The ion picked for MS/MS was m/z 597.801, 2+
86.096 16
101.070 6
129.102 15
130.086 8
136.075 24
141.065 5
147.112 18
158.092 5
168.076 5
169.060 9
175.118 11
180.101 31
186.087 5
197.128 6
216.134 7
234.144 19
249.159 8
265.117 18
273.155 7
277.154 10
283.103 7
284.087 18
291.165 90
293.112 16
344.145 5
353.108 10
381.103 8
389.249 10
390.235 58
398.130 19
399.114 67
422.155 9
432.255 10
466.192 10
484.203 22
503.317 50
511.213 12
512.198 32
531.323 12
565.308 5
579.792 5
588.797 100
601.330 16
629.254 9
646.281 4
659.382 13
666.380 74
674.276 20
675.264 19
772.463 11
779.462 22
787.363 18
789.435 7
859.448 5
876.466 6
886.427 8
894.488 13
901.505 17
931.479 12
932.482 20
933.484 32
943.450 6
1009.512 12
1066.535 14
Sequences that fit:
- QGDDLYLVGSK, probability 99%
Modified residues: none | Elemental formula: C52H83N13O19 | Calculated mass: 1193.5928 Da | Backbone bonds with an ion: 10 of 10 | Source protein: Elongation factor 2 (fusA, Q6LXI2) | Precursor neutral mass: 1193.587 Da
Explained peaks: parent-H2O 2+ = 588.797, y3 = 291.165, y6 = 666.380, b4-NH3 = 399.114, y4 = 390.235, y5 = 503.317, b5-NH3 = 512.198, imm(Y) = 136.075, y7 = 779.462, b6-H2O = 674.276, b6-NH3 = 675.264, y2 = 234.144, b4-H2O = 398.130, b3-NH3 = 284.087, y1 = 147.112, b7-H2O = 787.363, imm(L/I) = 86.096, y1-H2O = 129.102, y10 = 1066.535, y8 = 894.488, y9 = 1009.512, b5-H2O = 511.213, int. LY = 277.154, b2-NH3 = 169.060, int. LY-CO = 249.159, y1-NH3 = 130.086, b8-H2O = 886.427, b3-H2O = 283.103, y2-H2O = 216.134, y3-H2O = 273.155, a1 = 101.070, b9-H2O = 943.450, b2 = 186.087, b2-H2O = 168.076, int. DDL = 344.145, a2 = 158.092

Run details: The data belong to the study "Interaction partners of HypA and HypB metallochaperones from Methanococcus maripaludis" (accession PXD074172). Taxonomy: Methanococcus maripaludis. Recorded for this sample: material: Strep-Tactin affinity-purified protein complexes. Proteins were subjected to digestion with trypsin. MS/MS acquired on Orbitrap Fusion Lumos.